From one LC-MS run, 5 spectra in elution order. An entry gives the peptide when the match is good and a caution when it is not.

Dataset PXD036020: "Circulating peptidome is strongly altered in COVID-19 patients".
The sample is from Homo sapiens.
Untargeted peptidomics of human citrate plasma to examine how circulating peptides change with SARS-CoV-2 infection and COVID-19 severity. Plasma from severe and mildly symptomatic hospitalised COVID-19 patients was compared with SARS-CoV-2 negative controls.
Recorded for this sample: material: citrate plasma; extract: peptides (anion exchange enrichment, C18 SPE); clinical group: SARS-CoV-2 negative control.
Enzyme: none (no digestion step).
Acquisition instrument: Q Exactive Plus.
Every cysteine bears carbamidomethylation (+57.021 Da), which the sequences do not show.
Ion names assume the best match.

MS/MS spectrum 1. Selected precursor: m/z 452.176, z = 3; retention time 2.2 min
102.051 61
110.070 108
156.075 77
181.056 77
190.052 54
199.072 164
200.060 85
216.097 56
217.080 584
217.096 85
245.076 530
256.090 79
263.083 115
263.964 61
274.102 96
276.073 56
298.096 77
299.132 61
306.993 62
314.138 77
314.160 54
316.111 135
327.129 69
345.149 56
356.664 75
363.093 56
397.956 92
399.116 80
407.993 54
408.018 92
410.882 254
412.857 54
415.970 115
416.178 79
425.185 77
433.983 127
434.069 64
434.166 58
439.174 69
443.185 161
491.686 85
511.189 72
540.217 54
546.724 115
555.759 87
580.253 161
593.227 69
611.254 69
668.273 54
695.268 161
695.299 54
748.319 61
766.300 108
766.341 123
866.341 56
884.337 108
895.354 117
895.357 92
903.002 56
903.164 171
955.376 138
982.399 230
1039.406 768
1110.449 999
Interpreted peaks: y1 = 156.075; y4 = 443.185; y5 = 580.253; y6 = 695.268; y7 = 766.300; y8 = 895.354; y9 = 982.399; y10 = 1039.406; y11 = 1110.449; b2 = 245.076; b3 = 316.111; y4-18 = 425.185; y8-18(2+) = 439.174; y11-18(2+) = 546.724; y12-18(2+) = 611.254; a2 = 217.080; int(AGS) = 216.097; int(GSE-18) = 256.090; int(GSE) = 274.102; immonium H = 110.070
ID: DEAGSEADHEGTH
Conf.: very strong, 99%
Mods: none | Formula: C52H75N17O26 | Calculated mass: 1353.5069 Da | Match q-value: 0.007

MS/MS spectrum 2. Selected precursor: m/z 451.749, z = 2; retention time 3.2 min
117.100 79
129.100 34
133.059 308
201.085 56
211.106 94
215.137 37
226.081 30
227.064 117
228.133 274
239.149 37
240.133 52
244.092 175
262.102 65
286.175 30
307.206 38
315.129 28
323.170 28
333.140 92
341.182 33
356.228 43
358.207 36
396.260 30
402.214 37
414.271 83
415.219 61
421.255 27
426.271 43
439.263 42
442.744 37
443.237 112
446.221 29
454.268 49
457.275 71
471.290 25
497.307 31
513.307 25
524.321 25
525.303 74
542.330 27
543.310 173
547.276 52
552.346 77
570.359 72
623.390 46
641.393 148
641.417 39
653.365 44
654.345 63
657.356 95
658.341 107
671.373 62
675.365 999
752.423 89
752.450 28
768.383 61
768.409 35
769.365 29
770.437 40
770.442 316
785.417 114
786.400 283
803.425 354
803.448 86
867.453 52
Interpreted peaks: none made
ID: no peptide assigned

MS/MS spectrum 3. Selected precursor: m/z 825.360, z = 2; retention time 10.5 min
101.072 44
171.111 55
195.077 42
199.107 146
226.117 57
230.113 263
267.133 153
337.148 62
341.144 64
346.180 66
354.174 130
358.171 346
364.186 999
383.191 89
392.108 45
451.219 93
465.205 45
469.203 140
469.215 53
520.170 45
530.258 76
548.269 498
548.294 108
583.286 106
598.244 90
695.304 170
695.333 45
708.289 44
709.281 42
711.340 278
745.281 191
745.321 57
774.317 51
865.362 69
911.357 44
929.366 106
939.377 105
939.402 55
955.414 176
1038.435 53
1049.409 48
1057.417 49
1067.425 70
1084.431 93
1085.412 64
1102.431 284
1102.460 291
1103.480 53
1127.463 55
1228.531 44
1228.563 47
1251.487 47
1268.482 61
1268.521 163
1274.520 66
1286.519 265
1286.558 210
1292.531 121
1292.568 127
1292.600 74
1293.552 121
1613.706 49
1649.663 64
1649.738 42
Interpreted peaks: y2 = 267.133; y3 = 364.186; y4 = 451.219; y5 = 548.269; y6 = 695.304; y8 = 939.377; y9 = 1067.425; y11 = 1292.531; b2 = 230.113; b3 = 358.171; b5 = 583.286; b6 = 711.340; b8 = 955.414; b9 = 1102.460; b11 = 1286.519; y3-18 = 346.180; y5-18 = 530.258; y9-18 = 1049.409; y11-18 = 1274.520; b3-17 = 341.144; b9-18 = 1084.431; b9-17 = 1085.412; b11-18 = 1268.521; int(PT-28) = 171.111; int(PT) = 199.107; int(QP) = 226.117; int(QQP) = 354.174; int(PSPT) = 383.191; int(DEM[Oxidation]) = 392.108; int(PQQD) = 469.203; int(QDEM[Oxidation]) = 520.170; int(PQQDE) = 598.244; int(PQQDEM[Oxidation]) = 745.281
ID: TQQPQQDEM[Oxidation]PSPTF
Conf.: very strong, 99%
Mods: oxidation on M9 | Formula: C69H104N18O27S | Calculated mass: 1648.7039 Da | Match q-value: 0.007

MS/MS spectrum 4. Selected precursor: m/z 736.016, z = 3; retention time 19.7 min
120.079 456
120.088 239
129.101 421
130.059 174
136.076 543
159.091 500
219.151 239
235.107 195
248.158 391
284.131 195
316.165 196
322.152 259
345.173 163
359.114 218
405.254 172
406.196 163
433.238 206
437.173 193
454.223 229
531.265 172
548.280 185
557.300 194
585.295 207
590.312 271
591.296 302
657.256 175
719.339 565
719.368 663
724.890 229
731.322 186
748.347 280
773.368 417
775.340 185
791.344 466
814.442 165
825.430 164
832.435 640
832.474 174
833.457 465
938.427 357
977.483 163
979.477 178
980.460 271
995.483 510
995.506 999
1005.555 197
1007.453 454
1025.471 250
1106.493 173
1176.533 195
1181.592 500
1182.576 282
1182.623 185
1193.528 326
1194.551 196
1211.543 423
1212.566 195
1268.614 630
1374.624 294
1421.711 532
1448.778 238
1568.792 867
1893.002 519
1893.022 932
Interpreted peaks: y2 = 248.158; y5 = 590.312; y6 = 719.368; y7 = 832.435; y8 = 995.506; y9 = 1181.592; y9(2+) = 591.296; y10 = 1268.614; b2 = 235.107; b4 = 433.238; b5 = 548.280; b7 = 791.344; b8 = 938.427; b9 = 1025.471; b10 = 1211.543; b11 = 1374.624; y7-18 = 814.442; y8-18 = 977.483; b3-18 = 316.165; b9-18 = 1007.453; b10-18 = 1193.528; int(YLE) = 406.196; immonium F = 120.079; immonium Y = 136.076; immonium W = 159.091
ID: FSVVDENFSWYLEDNIKT
Conf.: very strong, 99%
Mods: none | Formula: C102H144N22O33 | Calculated mass: 2205.0266 Da | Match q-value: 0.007

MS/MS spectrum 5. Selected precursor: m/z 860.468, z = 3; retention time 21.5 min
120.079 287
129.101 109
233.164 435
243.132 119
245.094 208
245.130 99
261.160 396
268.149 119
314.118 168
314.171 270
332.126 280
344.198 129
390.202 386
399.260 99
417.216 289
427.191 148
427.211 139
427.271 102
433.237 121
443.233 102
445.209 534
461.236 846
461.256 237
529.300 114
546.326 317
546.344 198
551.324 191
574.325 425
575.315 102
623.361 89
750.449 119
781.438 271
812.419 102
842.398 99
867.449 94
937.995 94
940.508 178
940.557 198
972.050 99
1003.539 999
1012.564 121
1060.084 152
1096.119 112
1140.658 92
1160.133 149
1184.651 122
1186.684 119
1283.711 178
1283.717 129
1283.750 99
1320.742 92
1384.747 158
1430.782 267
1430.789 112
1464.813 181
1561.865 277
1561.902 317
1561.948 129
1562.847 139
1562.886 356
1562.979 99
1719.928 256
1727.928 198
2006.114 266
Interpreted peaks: y6 = 750.449; y12 = 1464.813; y13 = 1561.865; y13(2+) = 781.438; y17 = 2006.114; y17(2+) = 1003.539; y18(2+) = 1060.084; y20(2+) = 1160.133; b2 = 261.160; b3 = 390.202; b4 = 461.236; b5 = 574.325; b4-18 = 443.233; a2 = 233.164; a5 = 546.326; int(PM[Oxidation]S-18) = 314.118; int(LEA) = 314.171; int(PM[Oxidation]S) = 332.126; int(PFV) = 344.198; int(IPM[Oxidation]S) = 445.209; immonium F = 120.079
ID: FLEAIPM[Oxidation]SIPPEVKFNKPFVFL
Conf.: strong, 90%
Mods: oxidation on M7 | Formula: C127H191N25O30S | Calculated mass: 2578.3909 Da | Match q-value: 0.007